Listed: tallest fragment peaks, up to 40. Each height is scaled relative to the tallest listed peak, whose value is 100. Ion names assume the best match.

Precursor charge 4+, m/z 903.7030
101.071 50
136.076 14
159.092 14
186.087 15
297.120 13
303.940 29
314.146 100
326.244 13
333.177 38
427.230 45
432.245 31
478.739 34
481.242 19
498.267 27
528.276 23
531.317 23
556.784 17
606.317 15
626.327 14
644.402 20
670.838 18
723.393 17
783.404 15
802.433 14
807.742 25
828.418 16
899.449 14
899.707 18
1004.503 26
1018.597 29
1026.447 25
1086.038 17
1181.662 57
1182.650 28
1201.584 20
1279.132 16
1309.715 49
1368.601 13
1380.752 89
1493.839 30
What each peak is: 1004.503 = y18^2 | 1086.038 = y19^2 +Y | 1279.132 = y23^2 | 828.418 = b7 | 478.739 = b8^2 +Q | 528.276 = b9^2 +V | 556.784 = b10^2 +G | 606.317 = b11^2 +V | 670.838 = b12^2 +E | 481.242 = b13^3 +T | 899.449 = parent-NH3^4 | 101.071 = imm. Q | 136.076 = imm. Y | 159.092 = imm. W | 899.707 = parent-NH3^4 isotope
Peptide call: RSQVGYHQVGVETYGGGIWSTWFDRDLTLAGR - high
Modified residues: none; Theoretical neutral mass: 3610.7706 Da; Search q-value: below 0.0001; Precursor neutral mass: 3610.783 Da; Order not fixed by the main ion series: R1-H7, G15-R32
Likely also present: NAQLAQYNFILVVGEK (2+, m/z 904.00): 186.087 = b2 | 314.146 = b3 | 333.177 = y3 | 427.230 = b4 | 432.245 = y4 | 498.267 = b5 | 531.317 = y5 | 626.327 = b6 | 644.402 = y6 | 1018.597 = y9 | 1181.662 = y10 | 1309.715 = y11 | 1380.752 = y12 | 1493.839 = y13

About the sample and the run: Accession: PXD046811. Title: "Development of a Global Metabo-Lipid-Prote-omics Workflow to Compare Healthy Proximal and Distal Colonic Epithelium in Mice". Sample: Mus musculus. Recorded for this sample: genotype: wild type; health: healthy. Digestion protease: trypsin. Peptides were fragmented with HCD and the spectra were recorded on Q Exactive HF-X.